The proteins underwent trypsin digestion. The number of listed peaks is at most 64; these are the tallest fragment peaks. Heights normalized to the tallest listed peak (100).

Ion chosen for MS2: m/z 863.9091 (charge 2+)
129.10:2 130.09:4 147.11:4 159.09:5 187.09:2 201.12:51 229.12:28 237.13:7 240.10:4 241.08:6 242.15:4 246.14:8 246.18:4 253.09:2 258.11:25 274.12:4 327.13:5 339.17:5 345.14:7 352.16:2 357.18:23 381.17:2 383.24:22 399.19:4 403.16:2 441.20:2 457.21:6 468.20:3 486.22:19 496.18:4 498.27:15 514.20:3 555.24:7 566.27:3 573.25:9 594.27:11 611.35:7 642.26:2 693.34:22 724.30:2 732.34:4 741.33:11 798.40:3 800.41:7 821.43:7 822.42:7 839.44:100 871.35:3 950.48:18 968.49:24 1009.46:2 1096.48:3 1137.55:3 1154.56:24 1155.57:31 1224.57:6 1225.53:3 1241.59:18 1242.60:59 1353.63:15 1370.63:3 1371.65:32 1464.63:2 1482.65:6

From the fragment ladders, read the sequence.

Since the precursor at m/z 863.9091 has charge 2+, its neutral mass is 1725.804 Da.

y series, C-terminal end first, starting from the mass of water plus a proton (19.018):
y1 147.11: +128.09 = K
y2 246.18: +99.07 = V
y3 383.24: +137.06 = H
y4 498.27: +115.03 = D
y5 611.35: +113.08 = L/I
y7 839.44: +228.09 = tentatively M + P, or N + N, order unknown
y8 968.49: +129.05 = E
y9 1154.56: +186.07 = W
y10 1241.59: +87.03 = S
y11 1370.63: +129.04 = E
Step from the final y ion to the whole peptide (MH+): 356.18 = an unresolved gap

Take a proton (1.007) as the start and read the b series from the N-terminus:
b2 229.12: +228.11 = tentatively D + L/I, or E + V, or M + P, order unknown
b3 357.18: +128.06 = Q
b4 486.22: +129.04 = E
b5 573.25: +87.03 = S

That gives <228.11>QESWE<228.09>LDHVK; these steps do not settle the rest. Any L could be I.

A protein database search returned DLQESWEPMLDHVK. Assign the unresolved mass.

- DL: calculated 228.111, observed 228.11
- PM: calculated 228.093, observed 228.09
Peptide mass: 1725.803 Da (calculated).

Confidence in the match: 99%
Assignments: y1-H2O 129.10, y1-NH3 130.09, y1 147.11, Imm-W 159.09, a2 201.12, b2 229.12, HV internal 237.13, QE-H2O internal 240.10, LQ internal 242.15, y2 246.18, DH internal 253.09, QE internal 258.11, SW internal 274.12, QES-H2O internal 327.13, b3-H2O 339.17, QES internal 345.14, DHV internal 352.16, b3 357.18, y3 383.24, ESW internal 403.16, PMLD internal 457.21, b4 486.22, y4 498.27, b5-H2O 555.24, b5 573.25, PMLDH internal 594.27, y5 611.35, PMLDHV internal 693.34, y7-H2O 821.43, y7-NH3 822.42, y7 839.44, b7-NH3 871.35, y8-H2O 950.48, y8 968.49, y9 1154.56, y9 M+1 1155.57, y10-NH3 1224.57, y10 1241.59, y11 1370.63